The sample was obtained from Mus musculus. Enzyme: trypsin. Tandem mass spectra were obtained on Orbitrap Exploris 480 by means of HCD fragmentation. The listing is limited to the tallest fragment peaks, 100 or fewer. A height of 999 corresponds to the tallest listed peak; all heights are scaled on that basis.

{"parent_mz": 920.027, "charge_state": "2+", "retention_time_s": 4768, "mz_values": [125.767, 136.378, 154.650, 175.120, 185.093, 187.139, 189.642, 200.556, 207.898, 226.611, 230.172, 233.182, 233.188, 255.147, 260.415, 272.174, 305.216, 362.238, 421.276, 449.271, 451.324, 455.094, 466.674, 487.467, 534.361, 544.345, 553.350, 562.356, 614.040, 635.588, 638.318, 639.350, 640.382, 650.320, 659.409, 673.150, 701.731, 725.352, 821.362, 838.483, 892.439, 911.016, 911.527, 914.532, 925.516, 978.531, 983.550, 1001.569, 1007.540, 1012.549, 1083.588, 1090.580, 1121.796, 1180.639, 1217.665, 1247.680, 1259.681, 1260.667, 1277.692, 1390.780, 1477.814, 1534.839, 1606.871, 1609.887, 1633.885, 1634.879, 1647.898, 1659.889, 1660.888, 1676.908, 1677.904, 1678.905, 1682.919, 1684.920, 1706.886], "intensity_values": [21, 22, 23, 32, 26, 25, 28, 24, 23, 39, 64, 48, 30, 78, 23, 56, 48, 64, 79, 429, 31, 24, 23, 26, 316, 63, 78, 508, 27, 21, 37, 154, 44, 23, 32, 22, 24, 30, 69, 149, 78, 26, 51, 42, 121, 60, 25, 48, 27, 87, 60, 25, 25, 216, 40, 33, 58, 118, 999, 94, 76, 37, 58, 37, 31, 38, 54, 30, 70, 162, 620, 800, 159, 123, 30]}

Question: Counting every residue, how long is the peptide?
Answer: The peptide is 16 residues long.

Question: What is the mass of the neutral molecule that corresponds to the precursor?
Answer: It comes to 1838.039 Da, via (m/z − 1.00728) × 2.

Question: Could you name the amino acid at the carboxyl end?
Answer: R, arginine.

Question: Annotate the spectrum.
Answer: 175.120: y1, 185.093: int SP, 255.147: y2-NH3, 272.174: y2, 305.216: cleaved tag, 362.238: b1, 421.276: a2, 449.271: b2, 534.361: a3, 544.345: b3-H2O, 553.350: y5, 562.356: b3, 639.350: y13++, 640.382: y6, 659.409: b4, 838.483: y8, 911.016: p-H2O++, 914.532: b7, 925.516: y9, 983.550: b8-H2O, 1001.569: b8, 1012.549: y10, 1083.588: y11, 1180.639: y12, 1259.681: y13-H2O, 1260.667: y13-NH3, 1277.692: y13, 1390.780: y14, 1477.814: y15

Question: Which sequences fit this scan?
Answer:
  [TMTpro]-GSLPPASSPTSPALPR 0.99

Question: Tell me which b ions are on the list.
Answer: b1, b2, b3, b4, b7 and b8.